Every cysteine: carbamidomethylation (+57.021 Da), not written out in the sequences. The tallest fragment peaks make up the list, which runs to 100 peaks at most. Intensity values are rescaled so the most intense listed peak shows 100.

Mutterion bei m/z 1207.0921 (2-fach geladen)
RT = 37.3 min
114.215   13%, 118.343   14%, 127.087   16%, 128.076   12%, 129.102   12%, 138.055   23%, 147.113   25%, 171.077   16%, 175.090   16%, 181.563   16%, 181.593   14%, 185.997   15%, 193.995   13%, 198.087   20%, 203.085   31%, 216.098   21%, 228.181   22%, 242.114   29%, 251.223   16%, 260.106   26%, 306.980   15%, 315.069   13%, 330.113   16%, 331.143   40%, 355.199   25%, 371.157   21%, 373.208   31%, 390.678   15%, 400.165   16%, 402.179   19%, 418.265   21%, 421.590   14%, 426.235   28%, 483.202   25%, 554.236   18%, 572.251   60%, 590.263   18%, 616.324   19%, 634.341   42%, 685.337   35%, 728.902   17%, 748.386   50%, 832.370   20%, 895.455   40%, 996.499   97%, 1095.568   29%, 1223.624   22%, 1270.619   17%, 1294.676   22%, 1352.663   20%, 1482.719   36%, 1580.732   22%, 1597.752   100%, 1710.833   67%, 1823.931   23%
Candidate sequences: {"AMQSTALIN[Deamidated]GMAQVTFNSETAVK": "99%"}
Modified residues: deamidation on N9
Chemical formula: C102H169N27O36S2
Bonds covered: 15 of 22
Interpreted peaks:
129.102  y1-H2O
147.113  y1
175.090  a2
198.087  int QS-H2O
203.085  b2
216.098  int QS
260.106  int MQ
331.143  b3
373.208  int STAL
400.165  b4-H2O
418.265  y4
572.251  b6-H2O
590.263  b6
616.324  y6-H2O
634.341  y6
685.337  b7-H2O
748.386  y7
895.455  y8
996.499  y9
1095.568  y10
1223.624  y11
1294.676  y12
1482.719  y14
1580.732  y15-NH3
1597.752  y15
1710.833  y16
1823.931  y17

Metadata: Protein cleavage by trypsin. Measurements were performed with Q Exactive as the instrument.